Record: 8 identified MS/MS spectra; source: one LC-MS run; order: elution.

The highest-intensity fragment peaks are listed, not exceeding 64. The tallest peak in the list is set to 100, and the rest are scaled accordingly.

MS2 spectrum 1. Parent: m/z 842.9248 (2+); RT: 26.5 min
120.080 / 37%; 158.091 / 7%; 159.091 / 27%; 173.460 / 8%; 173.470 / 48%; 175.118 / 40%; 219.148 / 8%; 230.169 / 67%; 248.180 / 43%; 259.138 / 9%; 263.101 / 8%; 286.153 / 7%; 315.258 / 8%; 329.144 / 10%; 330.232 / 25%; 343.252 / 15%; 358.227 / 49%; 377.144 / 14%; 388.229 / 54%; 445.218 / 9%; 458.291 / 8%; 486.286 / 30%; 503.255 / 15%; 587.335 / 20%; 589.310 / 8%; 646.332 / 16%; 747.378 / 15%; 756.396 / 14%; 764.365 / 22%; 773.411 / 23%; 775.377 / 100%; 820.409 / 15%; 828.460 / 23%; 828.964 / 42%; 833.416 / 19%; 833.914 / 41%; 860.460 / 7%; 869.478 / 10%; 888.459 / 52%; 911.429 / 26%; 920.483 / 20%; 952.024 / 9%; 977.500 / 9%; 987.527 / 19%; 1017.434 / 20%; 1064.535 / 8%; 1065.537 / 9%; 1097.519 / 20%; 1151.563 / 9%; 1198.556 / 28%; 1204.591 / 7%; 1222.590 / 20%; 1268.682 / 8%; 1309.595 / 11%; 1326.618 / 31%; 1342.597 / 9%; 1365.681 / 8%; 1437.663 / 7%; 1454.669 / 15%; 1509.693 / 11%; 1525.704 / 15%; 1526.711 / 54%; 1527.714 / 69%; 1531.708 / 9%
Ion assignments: 175.118 y(1)+; 764.365 y(7)+; 911.429 y(8)+; 1097.519 y(9)+; 1198.556 y(10)+; 1326.618 y(11)+; 358.227 b(1)+; 486.286 b(2)+; 587.335 b(3)+; 773.411 b(4)+; 920.483 b(5)+; 977.500 b(6)+; 1064.535 b(7)+; 1151.563 b(8)+; 1222.590 b(9)+; 158.091 y(1)-NH3+; 259.138 y(2)-NH3+; 445.218 y(3)-NH3+; 1309.595 y(11)-NH3+; 1204.591 b(9)-H2O+; 330.232 a(1)+; 458.291 a(2)+; 833.416 prec-H2O++; 833.914 prec-NH3++; 120.080 imm(F); 159.091 imm(W); 230.169 whole tag; 1065.537 b(7)+ isotope
Best match: (+229.16)-QQTWFGSSAWTR with an M+1 precursor [near certain, 99%]
Calculated monoisotopic mass: 1682.8368 Da
Bonds covered: 10 of 11
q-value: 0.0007
Protein's organism: Chaetomium thermophilum
Measured neutral mass: 1683.835 Da (M+1 peak)

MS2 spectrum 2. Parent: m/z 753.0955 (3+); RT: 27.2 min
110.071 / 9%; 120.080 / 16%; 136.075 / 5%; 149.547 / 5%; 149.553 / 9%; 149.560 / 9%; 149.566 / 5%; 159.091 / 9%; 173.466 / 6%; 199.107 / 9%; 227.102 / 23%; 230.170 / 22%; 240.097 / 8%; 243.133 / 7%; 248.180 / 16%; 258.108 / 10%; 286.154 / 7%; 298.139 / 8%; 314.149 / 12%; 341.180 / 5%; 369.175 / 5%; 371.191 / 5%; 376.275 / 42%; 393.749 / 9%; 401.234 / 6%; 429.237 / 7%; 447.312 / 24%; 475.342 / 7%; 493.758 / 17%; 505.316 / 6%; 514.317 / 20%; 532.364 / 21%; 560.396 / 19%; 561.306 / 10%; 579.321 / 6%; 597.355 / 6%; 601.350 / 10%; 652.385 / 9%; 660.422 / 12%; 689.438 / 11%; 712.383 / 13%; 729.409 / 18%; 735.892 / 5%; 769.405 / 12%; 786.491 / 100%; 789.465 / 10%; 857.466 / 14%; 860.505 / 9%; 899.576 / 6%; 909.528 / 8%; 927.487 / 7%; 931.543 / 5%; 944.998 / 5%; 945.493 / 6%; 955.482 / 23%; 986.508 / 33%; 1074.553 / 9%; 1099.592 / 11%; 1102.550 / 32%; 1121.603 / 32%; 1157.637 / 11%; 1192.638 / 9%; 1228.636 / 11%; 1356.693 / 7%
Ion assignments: 376.275 y(1)+; 447.312 y(2)+; 560.396 y(3)+; 689.438 y(4)+; 786.491 y(5)+; 393.749 y(5)++; 899.576 y(6)+; 401.234 b(2)+; 514.317 b(3)+; 601.350 b(4)+; 729.409 b(5)+; 857.466 b(6)+; 986.508 b(7)+; 1099.592 b(8)+; 1228.636 b(9)+; 1356.693 b(10)+; 505.316 y(7)-H2O++; 712.383 b(5)-NH3+; 199.107 internal-PE-CO; 227.102 internal-PE; 240.097 internal-QE-H2O; 243.133 internal-EL; 258.108 internal-QE; 371.191 internal-QEL; 230.170 whole tag
Best match: (+229.16)-NGISQQELEQLPEIAK(+229.16) with an M+2 precursor [near certain, 99%]
Calculated monoisotopic mass: 2254.2575 Da
Bonds covered: 14 of 15
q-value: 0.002
Protein's organism: Chaetomium thermophilum
Measured neutral mass: 2256.265 Da (M+2 peak)

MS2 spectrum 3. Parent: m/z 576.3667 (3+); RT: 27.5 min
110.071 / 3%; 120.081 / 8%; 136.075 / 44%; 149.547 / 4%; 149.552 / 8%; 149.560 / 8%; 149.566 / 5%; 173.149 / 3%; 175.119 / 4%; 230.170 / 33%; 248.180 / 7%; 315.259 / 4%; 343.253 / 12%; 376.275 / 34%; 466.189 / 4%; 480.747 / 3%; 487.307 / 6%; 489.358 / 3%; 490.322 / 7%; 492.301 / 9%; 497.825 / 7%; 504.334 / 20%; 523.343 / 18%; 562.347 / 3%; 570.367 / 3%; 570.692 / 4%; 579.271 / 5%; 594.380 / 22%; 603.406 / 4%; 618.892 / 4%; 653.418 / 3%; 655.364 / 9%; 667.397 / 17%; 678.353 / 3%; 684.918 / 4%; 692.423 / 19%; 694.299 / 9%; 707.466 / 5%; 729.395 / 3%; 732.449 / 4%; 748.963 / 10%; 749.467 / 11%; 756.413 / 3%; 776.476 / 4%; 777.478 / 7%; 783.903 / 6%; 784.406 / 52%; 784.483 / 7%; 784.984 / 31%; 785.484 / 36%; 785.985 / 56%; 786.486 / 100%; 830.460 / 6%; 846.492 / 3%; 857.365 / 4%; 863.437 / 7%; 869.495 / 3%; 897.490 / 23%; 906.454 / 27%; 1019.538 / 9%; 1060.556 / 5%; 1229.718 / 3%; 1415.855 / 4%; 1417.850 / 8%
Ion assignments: 376.275 y(1)+; 497.825 y(4)++; 562.347 y(5)++; 618.892 y(6)++; 692.423 y(7)++; 343.253 b(1)+; 490.322 b(2)+; 603.406 b(3)+; 732.449 b(4)+; 846.492 b(5)+; 667.397 b(7)-NH3++; 315.259 a(1)+; 120.081 imm(F); 230.170 whole tag
Best match: (+229.16)-LFLENFK(+229.16)K(+229.16) with an M+1 precursor [very likely, 95%]
Calculated monoisotopic mass: 1725.0798 Da
Bonds covered: 6 of 7
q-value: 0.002
Measured neutral mass: 1726.078 Da (M+1 peak)

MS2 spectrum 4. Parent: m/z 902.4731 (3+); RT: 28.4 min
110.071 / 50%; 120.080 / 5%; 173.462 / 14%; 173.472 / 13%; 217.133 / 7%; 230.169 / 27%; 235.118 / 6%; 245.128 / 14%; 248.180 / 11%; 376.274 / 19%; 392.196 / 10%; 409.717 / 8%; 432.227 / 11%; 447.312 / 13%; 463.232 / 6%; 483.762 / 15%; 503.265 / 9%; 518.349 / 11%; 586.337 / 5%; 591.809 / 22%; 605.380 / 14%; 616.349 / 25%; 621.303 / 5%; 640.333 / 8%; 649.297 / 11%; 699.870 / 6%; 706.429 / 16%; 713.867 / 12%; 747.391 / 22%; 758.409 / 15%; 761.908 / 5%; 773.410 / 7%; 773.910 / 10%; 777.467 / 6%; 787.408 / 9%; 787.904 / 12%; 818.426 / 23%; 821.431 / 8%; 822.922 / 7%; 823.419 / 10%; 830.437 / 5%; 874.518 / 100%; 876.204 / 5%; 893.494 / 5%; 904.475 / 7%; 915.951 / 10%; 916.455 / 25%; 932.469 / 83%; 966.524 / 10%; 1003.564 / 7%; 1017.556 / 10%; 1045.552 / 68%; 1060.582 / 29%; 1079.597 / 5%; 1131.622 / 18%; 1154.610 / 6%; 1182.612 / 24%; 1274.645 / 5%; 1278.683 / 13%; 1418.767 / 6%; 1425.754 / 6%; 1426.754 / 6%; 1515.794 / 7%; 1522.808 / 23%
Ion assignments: 376.274 y(1)+; 447.312 y(2)+; 518.349 y(3)+; 605.380 y(4)+; 706.429 y(5)+; 777.467 y(6)+; 874.518 y(7)+; 1003.564 y(8)+; 1060.582 y(9)+; 1131.622 y(10)+; 1278.683 y(11)+; 1425.754 y(12)+; 1522.808 y(13)+; 761.908 y(13)++; 830.437 y(14)++; 432.227 b(2)+; 503.265 b(3)+; 616.349 b(4)+; 747.391 b(5)+; 818.426 b(6)+; 932.469 b(7)+; 1045.552 b(8)+; 1182.612 b(9)+; 591.809 b(9)++; 640.333 b(10)++; 713.867 b(11)++; 787.408 b(12)++; 822.922 b(13)++; 915.951 b(15)++; 821.431 y(14)-H2O++; 904.475 a(7)+; 1017.556 a(8)+; 1154.610 a(9)+; 217.133 internal-PF-CO; 235.118 internal-HP; 245.128 internal-PF; 392.196 internal-PFF; 463.232 internal-PFFA; 649.297 internal-PFFAGE; 110.071 imm(H); 120.080 imm(F); 230.169 whole tag; 787.904 b(12)++ isotope; 823.419 b(13)++ isotope; 916.455 b(15)++ isotope; 1426.754 y(12)+ isotope
Best match: (+229.16)-SDAIMANIHPFFAGEPATSAAK(+229.16) with an M+1 precursor [near certain, 99%]
Calculated monoisotopic mass: 2703.4096 Da
Bonds covered: 20 of 21
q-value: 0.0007
Protein's organism: Chaetomium thermophilum
Measured neutral mass: 2704.397 Da (M+1 peak)

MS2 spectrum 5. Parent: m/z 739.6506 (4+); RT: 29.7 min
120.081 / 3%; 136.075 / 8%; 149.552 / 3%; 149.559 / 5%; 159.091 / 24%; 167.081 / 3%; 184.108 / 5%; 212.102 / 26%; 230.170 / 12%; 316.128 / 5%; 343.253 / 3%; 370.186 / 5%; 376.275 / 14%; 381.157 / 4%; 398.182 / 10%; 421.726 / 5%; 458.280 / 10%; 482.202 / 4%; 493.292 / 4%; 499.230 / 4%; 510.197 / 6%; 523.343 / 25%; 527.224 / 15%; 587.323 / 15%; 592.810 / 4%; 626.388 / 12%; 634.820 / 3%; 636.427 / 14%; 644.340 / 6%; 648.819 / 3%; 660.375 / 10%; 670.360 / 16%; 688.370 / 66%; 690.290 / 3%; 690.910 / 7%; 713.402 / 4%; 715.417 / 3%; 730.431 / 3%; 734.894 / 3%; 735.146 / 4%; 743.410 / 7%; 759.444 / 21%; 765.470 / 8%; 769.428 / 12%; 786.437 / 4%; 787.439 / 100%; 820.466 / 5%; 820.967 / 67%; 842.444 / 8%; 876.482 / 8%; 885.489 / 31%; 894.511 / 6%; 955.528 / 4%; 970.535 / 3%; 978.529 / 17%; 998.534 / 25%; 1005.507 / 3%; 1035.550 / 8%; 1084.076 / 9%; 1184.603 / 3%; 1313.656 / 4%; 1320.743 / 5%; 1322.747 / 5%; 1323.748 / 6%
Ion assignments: 376.275 y(1)+; 523.343 y(2)+; 636.427 y(3)+; 765.470 y(4)+; 894.511 y(5)+; 626.388 y(6)++; 690.910 y(7)++; 493.292 y(8)+++; 820.967 y(9)++; 885.489 y(10)++; 978.529 y(11)++; 1035.550 y(12)++; 1084.076 y(13)++; 343.253 b(1)+; 458.280 b(2)+; 587.323 b(3)+; 688.370 b(4)+; 787.439 b(5)+; 998.534 b(7)+; 1184.603 b(8)+; 1313.656 b(9)+; 730.431 y(8)-H2O++; 876.482 y(10)-H2O++; 670.360 b(4)-H2O+; 769.428 b(5)-H2O+; 660.375 a(4)+; 759.444 a(5)+; 970.535 a(7)+; 734.894 prec-NH3++++; 184.108 internal-PN-CO; 212.102 internal-PN; 316.128 internal-WE; 398.182 internal-PNW; 527.224 internal-PNWE; 690.290 internal-PNWEY; 713.402 internal-PEK(+229.16)E; 842.444 internal-PEK(+229.16)EE; 955.528 internal-PEK(+229.16)EEI; 120.081 imm(F); 136.075 imm(Y); 159.091 imm(W); 230.170 whole tag; 735.146 prec-NH3++++ isotope
Best match: (+229.16)-LDETVPNWEYPEK(+229.16)EEIFK(+229.16) with an M+2 precursor [near certain, 99%]
Calculated monoisotopic mass: 2952.5729 Da
Bonds covered: 17 of 17
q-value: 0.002
Protein's organism: Chaetomium thermophilum
Measured neutral mass: 2954.573 Da (M+2 peak)

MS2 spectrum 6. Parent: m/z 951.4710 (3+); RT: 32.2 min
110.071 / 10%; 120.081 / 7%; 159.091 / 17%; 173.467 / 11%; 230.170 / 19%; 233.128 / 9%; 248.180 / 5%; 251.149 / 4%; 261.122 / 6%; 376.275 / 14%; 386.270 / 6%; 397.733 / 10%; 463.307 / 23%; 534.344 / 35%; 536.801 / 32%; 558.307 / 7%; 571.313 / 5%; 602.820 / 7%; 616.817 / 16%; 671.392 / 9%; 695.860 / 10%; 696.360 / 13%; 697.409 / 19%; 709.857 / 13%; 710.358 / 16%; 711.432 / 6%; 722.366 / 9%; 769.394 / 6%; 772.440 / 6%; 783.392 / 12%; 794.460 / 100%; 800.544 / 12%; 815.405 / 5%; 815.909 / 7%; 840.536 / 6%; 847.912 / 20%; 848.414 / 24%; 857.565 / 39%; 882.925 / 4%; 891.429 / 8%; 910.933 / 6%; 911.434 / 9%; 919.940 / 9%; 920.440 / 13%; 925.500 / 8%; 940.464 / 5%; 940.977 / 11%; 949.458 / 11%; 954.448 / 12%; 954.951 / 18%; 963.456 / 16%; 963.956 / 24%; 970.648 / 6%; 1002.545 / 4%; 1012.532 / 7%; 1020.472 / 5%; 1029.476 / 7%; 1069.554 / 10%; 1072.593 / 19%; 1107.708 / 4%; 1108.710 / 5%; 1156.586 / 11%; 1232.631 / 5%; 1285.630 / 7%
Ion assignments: 376.275 y(1)+; 463.307 y(2)+; 534.344 y(3)+; 697.409 y(4)+; 794.460 y(5)+; 397.733 y(5)++; 925.500 y(6)+; 1012.532 y(7)+; 1069.554 y(8)+; 1156.586 y(9)+; 1285.630 y(10)+; 386.270 b(1)+; 711.432 b(4)+; 1072.593 b(7)+; 536.801 b(7)++; 1232.631 b(8)+; 616.817 b(8)++; 709.857 b(9)++; 783.392 b(10)++; 847.912 b(11)++; 891.429 b(12)++; 919.940 b(13)++; 963.456 b(14)++; 910.933 b(13)-H2O++; 954.448 b(14)-H2O++; 233.128 internal-PY-CO; 261.122 internal-PY; 120.081 imm(F); 159.091 imm(W); 230.170 whole tag; 710.358 b(9)++ isotope; 848.414 b(11)++ isotope; 911.434 b(13)-H2O++ isotope; 920.440 b(13)++ isotope; 954.951 b(14)-H2O++ isotope; 963.956 b(14)++ isotope
Best match: (+229.16)-RVPEVFDC(+57.02)WFESGSMPYASK(+229.16) with an M+2 precursor [near certain, 99%]
Calculated monoisotopic mass: 2849.3923 Da
Bonds covered: 15 of 19
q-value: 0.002
Protein's organism: Chaetomium thermophilum
Measured neutral mass: 2851.391 Da (M+2 peak)

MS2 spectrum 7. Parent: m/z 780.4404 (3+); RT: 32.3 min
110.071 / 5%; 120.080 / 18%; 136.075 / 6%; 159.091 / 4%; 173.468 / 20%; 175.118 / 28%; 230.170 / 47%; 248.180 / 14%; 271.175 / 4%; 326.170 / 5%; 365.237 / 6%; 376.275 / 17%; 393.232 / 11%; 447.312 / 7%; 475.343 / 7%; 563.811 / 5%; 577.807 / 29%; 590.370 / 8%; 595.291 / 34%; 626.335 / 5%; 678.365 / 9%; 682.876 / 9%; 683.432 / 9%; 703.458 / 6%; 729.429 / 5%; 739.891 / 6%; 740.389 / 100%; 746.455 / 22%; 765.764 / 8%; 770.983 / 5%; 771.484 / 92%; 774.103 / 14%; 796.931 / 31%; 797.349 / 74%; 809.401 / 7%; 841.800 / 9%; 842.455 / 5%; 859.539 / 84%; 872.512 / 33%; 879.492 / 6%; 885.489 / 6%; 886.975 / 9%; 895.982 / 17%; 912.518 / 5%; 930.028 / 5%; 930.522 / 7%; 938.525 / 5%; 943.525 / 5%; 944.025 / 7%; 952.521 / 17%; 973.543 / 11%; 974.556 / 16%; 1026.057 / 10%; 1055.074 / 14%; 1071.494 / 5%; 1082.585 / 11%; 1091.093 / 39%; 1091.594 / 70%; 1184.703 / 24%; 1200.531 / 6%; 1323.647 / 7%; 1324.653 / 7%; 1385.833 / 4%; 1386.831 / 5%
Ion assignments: 175.118 y(1)+; 746.455 y(6)+; 859.539 y(7)+; 974.556 y(8)+; 1184.703 y(10)+; 771.484 y(11)++; 872.512 y(13)++; 930.028 y(14)++; 973.543 y(15)++; 393.232 b(1)+; 595.291 b(3)+; 797.349 b(5)+; 577.807 b(6)++; 626.335 b(7)++; 682.876 b(8)++; 740.389 b(9)++; 796.931 b(10)++; 895.982 b(12)++; 952.521 b(13)++; 1026.057 b(14)++; 271.175 y(2)-NH3+; 729.429 y(6)-NH3+; 886.975 b(12)-H2O++; 943.525 b(13)-H2O++; 365.237 a(1)+; 774.103 prec-H2O+++; 326.170 internal-PLD; 683.432 internal-DK(+229.16)PL; 120.080 imm(F); 136.075 imm(Y); 230.170 whole tag; 930.522 y(14)++ isotope; 944.025 b(13)-H2O++ isotope
Best match: (+229.16)-YSDSDK(+229.16)PLDLPTLFLR with an M+1 precursor [near certain, 99%]
Calculated monoisotopic mass: 2337.2986 Da
Bonds covered: 13 of 15
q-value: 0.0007
Protein's organism: Chaetomium thermophilum
Measured neutral mass: 2338.299 Da (M+1 peak)

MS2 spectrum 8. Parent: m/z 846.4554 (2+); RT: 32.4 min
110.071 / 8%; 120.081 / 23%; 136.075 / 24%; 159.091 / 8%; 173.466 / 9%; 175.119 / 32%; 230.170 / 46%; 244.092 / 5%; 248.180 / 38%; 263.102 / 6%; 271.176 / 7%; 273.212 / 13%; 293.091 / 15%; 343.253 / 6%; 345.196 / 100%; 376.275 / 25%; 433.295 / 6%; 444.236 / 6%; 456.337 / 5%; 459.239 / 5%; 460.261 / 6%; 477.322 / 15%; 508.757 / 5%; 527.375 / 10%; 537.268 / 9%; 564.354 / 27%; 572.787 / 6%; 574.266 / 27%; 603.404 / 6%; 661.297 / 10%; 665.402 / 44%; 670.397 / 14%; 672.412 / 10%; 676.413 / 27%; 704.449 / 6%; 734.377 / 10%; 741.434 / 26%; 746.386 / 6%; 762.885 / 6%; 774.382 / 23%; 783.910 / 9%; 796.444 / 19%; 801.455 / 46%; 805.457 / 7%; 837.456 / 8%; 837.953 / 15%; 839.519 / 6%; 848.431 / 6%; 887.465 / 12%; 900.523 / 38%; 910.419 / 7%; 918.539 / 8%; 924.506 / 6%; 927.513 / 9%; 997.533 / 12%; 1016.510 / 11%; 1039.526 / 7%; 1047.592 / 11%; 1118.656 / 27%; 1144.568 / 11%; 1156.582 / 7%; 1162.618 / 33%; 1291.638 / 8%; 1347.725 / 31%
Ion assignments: 175.119 y(1)+; 676.413 y(6)+; 805.457 y(7)+; 918.539 y(8)+; 1118.656 y(10)+; 1347.725 y(12)+; 345.196 b(1)+; 459.239 b(2)+; 574.266 b(3)+; 661.297 b(4)+; 774.382 b(5)+; 887.465 b(6)+; 1016.510 b(7)+; 1144.568 b(9)+; 1291.638 b(10)+; 271.176 y(2)-NH3+; 900.523 y(8)-H2O+; 746.386 a(5)+; 837.456 prec-H2O++; 837.953 prec-NH3++; 120.081 imm(F); 230.170 whole tag
Best match: (+229.16)-N(+0.98)NDSIIEGAFLIR [very likely, 90%]
Calculated monoisotopic mass: 1690.9093 Da
Bonds covered: 10 of 12
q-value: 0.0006
Protein's organism: Chaetomium thermophilum
Measured neutral mass: 1690.896 Da

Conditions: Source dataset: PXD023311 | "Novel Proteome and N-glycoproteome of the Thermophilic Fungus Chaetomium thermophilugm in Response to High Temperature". Sample from Thermochaetoides thermophila. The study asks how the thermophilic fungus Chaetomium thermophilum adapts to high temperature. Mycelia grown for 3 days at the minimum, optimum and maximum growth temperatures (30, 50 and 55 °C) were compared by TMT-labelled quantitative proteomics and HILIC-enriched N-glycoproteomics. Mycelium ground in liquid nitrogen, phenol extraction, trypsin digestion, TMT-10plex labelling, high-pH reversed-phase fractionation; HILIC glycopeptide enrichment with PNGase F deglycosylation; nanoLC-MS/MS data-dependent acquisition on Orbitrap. The sample: strain: CGMCC 3.17990; material: mycelium; medium: CCM medium; time: 3 days growth; temperature: 30, 50 and 55 °C mixed in one TMT set; fraction: 13. Digestion protease: trypsin. The mass spectrometer used was Q Exactive Plus, with HCD as the fragmentation method.